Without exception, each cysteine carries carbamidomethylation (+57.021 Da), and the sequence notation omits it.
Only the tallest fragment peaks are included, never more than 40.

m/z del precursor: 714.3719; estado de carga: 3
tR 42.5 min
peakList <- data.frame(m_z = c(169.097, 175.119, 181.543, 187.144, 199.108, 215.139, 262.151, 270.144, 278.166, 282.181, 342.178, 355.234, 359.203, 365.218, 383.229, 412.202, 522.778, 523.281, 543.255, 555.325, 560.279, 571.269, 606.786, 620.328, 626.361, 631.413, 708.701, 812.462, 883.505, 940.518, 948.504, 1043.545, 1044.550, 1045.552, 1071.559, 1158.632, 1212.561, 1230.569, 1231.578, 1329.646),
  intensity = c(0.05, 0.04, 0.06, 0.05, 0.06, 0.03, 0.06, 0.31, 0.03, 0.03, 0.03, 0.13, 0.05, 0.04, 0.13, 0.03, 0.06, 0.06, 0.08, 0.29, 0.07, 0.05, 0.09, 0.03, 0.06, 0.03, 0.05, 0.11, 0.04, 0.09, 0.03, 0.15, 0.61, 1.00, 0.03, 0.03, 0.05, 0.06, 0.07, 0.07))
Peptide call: TLDSASAHFAASAVVSAPVPSR (probable)
Modifications: none; Molecular formula: C93H149N27O31; Calculated monoisotopic mass: 2140.0913 Da; Intensity explained: 28%; Protein match: Enhancer of polycomb homolog 2 (EPC2, Q52LR7); Position in protein: 630-651; Organism: Homo sapiens; Precursor neutral mass: 2140.094 Da
Fragment annotation:
mz,ion
175.119,y1
262.151,y2
359.203,y3
555.325,y5
278.166,y5^2+
626.361,y6
812.462,y8
215.139,b2
1230.569,b13
1329.646,b14
342.178,y3-NH3
571.269,b12-H2O^2+
1212.561,b13-H2O
606.786,b13-H2O^2+
187.144,a2
708.701,parent-NH3^3+
365.218,int APVP
1231.578,b13 13C

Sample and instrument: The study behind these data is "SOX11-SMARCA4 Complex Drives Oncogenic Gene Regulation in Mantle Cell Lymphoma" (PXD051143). Sample: Homo sapiens. Experimental condition: strain: JVM2; material: nuclear protein extract; genotype: BioID2-SOX11 fusion; treatment: doxycycline 0.1 ug/mL and biotin 50 uM; time: 24 h; extract: streptavidin pull-down of biotinylated proteins. The proteins were cleaved with trypsin. Setup: Orbitrap Fusion Lumos, HCD.